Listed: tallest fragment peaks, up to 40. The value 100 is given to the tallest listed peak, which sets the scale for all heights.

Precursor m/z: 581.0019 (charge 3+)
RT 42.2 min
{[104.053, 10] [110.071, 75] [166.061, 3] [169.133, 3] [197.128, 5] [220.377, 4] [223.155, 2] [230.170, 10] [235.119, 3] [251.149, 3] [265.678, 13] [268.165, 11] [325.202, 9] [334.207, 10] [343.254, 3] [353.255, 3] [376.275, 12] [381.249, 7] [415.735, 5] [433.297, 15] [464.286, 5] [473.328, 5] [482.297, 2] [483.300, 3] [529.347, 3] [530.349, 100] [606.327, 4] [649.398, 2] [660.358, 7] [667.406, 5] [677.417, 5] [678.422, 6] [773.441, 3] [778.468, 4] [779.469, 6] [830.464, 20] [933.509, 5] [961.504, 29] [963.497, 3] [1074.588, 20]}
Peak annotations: 376.275 y1 +K(+229.16), 433.297 y2 +G, 530.349 y3 +P, 265.678 y3 2+, 667.406 y4 +H, 334.207 y4 2+, 343.254 b1 +(+229.16)-I, 660.358 b4 +GME, 773.441 b5 +L, 830.464 b6 +G, 961.504 b7 +M, 1074.588 b8 +I, 606.327 b9 2+ +H, 649.398 y4-H2O, 933.509 a7, 223.155 IH-CO internal, 235.119 HP internal, 251.149 IH internal, 104.053 imm. M, 110.071 imm. H, 230.170 intact tag
Proposed sequence: (+229.16)-IGMELGMIHPGK(+229.16)
Confidence: almost certain
Competing matches: n/a
Theoretical neutral mass: 1739.9832 Da
Intensity explained: 79%
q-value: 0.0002
From protein: Peroxiredoxin (DQK91_00535, A0A6P1ZPG7)
Location: 108-119
Precursor neutral mass: 1739.984 Da

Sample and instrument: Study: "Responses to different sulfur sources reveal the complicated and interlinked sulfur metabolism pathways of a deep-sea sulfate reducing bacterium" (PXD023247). Sample origin: Oceanidesulfovibrio marinus. The sample: run type: fraction series; strain: CS1; material: cells. Digestion enzyme: trypsin. These are HCD spectra acquired on Q Exactive Plus.